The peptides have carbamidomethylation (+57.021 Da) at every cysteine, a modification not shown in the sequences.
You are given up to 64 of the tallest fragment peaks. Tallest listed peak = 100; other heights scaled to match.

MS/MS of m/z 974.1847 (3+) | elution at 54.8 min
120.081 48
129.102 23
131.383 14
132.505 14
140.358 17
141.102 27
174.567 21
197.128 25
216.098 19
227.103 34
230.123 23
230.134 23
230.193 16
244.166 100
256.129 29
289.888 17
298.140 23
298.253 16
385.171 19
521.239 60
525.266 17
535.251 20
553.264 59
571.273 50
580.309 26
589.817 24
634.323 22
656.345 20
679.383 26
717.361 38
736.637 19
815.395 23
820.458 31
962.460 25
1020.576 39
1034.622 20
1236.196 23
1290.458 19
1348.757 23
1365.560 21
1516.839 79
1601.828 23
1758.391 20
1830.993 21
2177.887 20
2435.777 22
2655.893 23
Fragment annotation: y2+ (244.166), y7+ (820.458), y9+ (1020.576), y12+ (1348.757), y14+ (1516.839), b2+ (227.103), b3+ (298.140), b4+ (385.171), b6+ (571.273), b8+ (815.395), b9+ (962.460), y1-H2O+ (129.102), b6-H2O+ (553.264), int. VP (197.128), int. SQ (216.098), int. PAS (256.129), int. PFFE (521.239), int. PFFEI (634.323), immonium F (120.081)
Suggested sequence: PEASSVPFFEITVPASQLTVSQFTLPK
Match probability: 90%
Theoretical neutral mass: 2919.5270 Da
Precursor error: +1.8 ppm
Intensity explained: 55%
Bonds covered: 11 of 26
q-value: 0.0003
Measured neutral mass: 2919.532 Da

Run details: The proteins underwent trypsin digestion. MS used: Q Exactive.